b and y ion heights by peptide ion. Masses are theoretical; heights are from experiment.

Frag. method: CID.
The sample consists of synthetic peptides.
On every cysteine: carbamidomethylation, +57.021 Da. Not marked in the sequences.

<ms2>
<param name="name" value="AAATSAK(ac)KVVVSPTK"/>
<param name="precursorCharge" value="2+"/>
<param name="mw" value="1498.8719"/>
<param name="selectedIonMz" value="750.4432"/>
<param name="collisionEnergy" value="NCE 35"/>
<m_z>248.160 315.166 322.174 345.213 365.229 386.222 402.198 429.276 432.245 435.756 473.235 485.290 514.329 531.314 549.848 578.340 593.364 626.867 630.382 643.341 677.390 679.406 714.925 729.451 771.436 857.545 870.504 969.573 1027.651 1068.641 1098.688 1155.673 1185.720 1252.726 1286.768 1353.774 1357.805</m_z>
<relInt>3.00 5.00 4.00 54.00 2.00 2.00 7.00 2.00 87.01 6.00 11.00 11.00 7.00 31.01 46.00 4.00 30.00 10.00 52.00 56.98 7.00 62.01 18.99 54.98 9.00 56.98 54.00 37.99 54.98 100.00 43.99 43.99 46.00 1.00 10.00 3.00 4.00</relInt>
<ann>"y2" "b4" "b7²⁺" "y3" "y7²⁺" "b8²⁺" "b5" "y8²⁺" "y4" "b9²⁺" "b6" "b10²⁺" "y9²⁺" "y5" "y10²⁺" "b12²⁺" "y11²⁺" "b13²⁺" "y6" "b7" "b14²⁺" "y13²⁺" "y14²⁺" "y7" "b8" "y8" "b9" "b10" "y9" "b11" "y10" "b12" "y11" "b13" "y12" "b14" "y13"</ann>
</ms2>

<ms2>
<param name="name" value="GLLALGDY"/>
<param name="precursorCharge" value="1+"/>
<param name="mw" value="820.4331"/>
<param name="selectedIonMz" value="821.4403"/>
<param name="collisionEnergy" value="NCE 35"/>
<m_z>284.197 297.108 354.130 355.234 467.214 468.318 525.340 538.251 640.366 651.335</m_z>
<relInt>9.00 6.00 5.00 35.01 43.99 85.99 35.01 45.00 100.00 27.00</relInt>
<ann>"b3" "y2" "y3" "b4" "y4" "b5" "b6" "y5" "b7" "y6"</ann>
</ms2>

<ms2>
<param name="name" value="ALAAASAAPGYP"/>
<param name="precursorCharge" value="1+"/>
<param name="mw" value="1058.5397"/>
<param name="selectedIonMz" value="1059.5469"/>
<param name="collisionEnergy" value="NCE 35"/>
<m_z>433.208 485.272 504.245 556.309 627.346 781.420 944.484</m_z>
<relInt>4.00 1.00 3.00 5.00 23.00 2.00 100.00</relInt>
<ann>"y4" "b6" "y5" "b7" "b8" "b10" "b11"</ann>
</ms2>

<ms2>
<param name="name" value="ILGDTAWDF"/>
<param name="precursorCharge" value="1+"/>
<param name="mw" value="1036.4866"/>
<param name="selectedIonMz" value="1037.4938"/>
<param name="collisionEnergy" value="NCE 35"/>
<m_z>399.224 467.193 500.271 571.309 639.277 754.304 757.388 811.326 872.415 924.410</m_z>
<relInt>10.00 12.00 10.00 40.99 9.00 3.00 70.02 24.00 100.00 5.00</relInt>
<ann>"b4" "y3" "b5" "b6" "y5" "y6" "b7" "y7" "b8" "y8"</ann>
</ms2>

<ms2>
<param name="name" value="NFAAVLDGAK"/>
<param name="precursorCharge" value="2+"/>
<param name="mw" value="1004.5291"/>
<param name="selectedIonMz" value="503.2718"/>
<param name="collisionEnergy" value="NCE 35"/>
<m_z>262.119 275.171 333.156 372.716 390.198 404.193 446.250 602.351 616.345 673.388 731.372 744.425 859.431</m_z>
<relInt>39.99 8.00 29.00 1.00 9.00 18.01 5.00 28.00 5.00 46.00 3.00 100.00 3.00</relInt>
<ann>"b2" "y3" "b3" "y8²⁺" "y4" "b4" "y9²⁺" "y6" "b6" "y7" "b7" "y8" "b9"</ann>
</ms2>

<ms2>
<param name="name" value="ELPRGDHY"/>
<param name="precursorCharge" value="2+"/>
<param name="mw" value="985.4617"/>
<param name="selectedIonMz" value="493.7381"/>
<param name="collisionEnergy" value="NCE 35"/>
<m_z>182.081 243.134 246.098 319.140 372.675 403.201 429.217 434.167 553.309 668.336 744.342 805.395 857.426</m_z>
<relInt>18.99 7.00 2.00 13.00 54.00 100.00 40.99 3.00 41.99 18.99 50.00 24.00 3.00</relInt>
<ann>"y1" "b2" "y4²⁺" "y2" "y6²⁺" "b7²⁺" "y7²⁺" "y3" "b5" "b6" "y6" "b7" "y7"</ann>
</ms2>

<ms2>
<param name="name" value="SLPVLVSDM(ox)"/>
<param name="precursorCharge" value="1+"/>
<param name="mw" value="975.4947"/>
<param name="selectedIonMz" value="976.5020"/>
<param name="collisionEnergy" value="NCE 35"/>
<m_z>368.112 397.245 467.181 510.329 580.265 609.397 696.429 776.386 811.456</m_z>
<relInt>4.00 2.00 10.00 8.00 22.00 36.01 7.00 100.00 17.00</relInt>
<ann>"y3" "b4" "y4" "b5" "y5" "b6" "b7" "y7" "b8"</ann>
</ms2>

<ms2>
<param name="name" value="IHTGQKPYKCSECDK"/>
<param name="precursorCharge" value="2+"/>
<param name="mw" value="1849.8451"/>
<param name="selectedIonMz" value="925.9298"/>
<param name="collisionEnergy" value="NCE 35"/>
<m_z>262.140 352.198 381.716 409.219 422.170 537.278 551.213 638.245 657.794 665.373 715.348 795.364 798.276 800.858 852.877 869.388 925.489 926.371 1053.584 1089.434 1186.487 1213.615 1300.647 1314.582 1429.689 1499.662 1589.720 1600.709 1704.747</m_z>
<relInt>2.00 6.00 2.00 1.00 8.00 18.01 10.00 16.00 2.00 18.99 4.00 11.00 32.01 45.00 91.02 9.00 3.00 2.00 12.00 6.00 100.00 2.00 13.00 18.99 13.00 11.00 4.00 15.00 2.00</relInt>
<ann>"y2" "b3" "b7²⁺" "b4" "y3" "b5" "y4" "y5" "y10²⁺" "b6" "b12²⁺" "b13²⁺" "y6" "y13²⁺" "b14²⁺" "y14²⁺" "b8" "y7" "b9" "y8" "y9" "b10" "b11" "y10" "b12" "y12" "b13" "y13" "b14"</ann>
</ms2>

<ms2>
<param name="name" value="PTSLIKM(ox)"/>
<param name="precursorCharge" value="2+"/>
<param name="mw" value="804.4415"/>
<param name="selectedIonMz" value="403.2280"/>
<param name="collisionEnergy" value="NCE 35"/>
<m_z>166.053 199.108 286.140 294.148 304.178 320.705 354.702 407.232 512.308 520.316 607.348 640.403 708.396</m_z>
<relInt>17.00 35.01 6.00 18.99 3.00 1.00 4.00 2.00 22.00 13.00 100.00 16.00 27.00</relInt>
<ann>"y1" "b2" "b3" "y2" "y5²⁺" "b6²⁺" "y6²⁺" "y3" "b5" "y4" "y5" "b6" "y6"</ann>
</ms2>

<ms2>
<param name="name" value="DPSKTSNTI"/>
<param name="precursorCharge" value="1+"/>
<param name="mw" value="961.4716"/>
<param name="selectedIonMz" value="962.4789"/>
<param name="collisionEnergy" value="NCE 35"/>
<m_z>428.214 529.262 616.294 663.367 730.337 750.399 831.384 847.452</m_z>
<relInt>4.00 4.00 3.00 8.00 6.00 15.00 10.00 100.00</relInt>
<ann>"b4" "b5" "b6" "y6" "b7" "y7" "b8" "y8"</ann>
</ms2>

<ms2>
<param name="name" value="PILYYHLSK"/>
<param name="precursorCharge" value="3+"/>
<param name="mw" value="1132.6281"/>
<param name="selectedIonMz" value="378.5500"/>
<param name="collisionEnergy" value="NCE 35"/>
<m_z>147.113 211.144 234.145 242.648 324.228 347.229 394.211 405.711 450.753 462.253 484.288 487.292 494.269 518.795 647.351 650.355 787.414 810.414 923.499</m_z>
<relInt>3.00 18.01 6.00 8.00 9.00 22.00 18.01 17.00 7.00 100.00 12.00 6.00 8.00 20.00 35.01 5.00 2.00 20.00 1.00</relInt>
<ann>"y1" "b2" "y2" "y4²⁺" "b3" "y3" "b6²⁺" "y6²⁺" "b7²⁺" "y7²⁺" "y4" "b4" "b8²⁺" "y8²⁺" "y5" "b5" "b6" "y6" "y7"</ann>
</ms2>

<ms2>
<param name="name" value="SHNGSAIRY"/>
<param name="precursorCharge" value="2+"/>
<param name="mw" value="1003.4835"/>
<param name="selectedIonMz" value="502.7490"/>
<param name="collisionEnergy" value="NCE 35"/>
<m_z>182.081 225.098 338.182 339.141 396.163 412.212 451.266 459.233 483.195 522.303 554.232 609.336 666.357 667.316 780.400</m_z>
<relInt>2.00 68.02 8.00 12.00 3.00 25.00 8.00 22.00 3.00 7.00 3.00 6.00 42.99 18.01 100.00</relInt>
<ann>"y1" "b2" "y2" "b3" "b4" "b8²⁺" "y3" "y8²⁺" "b5" "y4" "b6" "y5" "y6" "b7" "y7"</ann>
</ms2>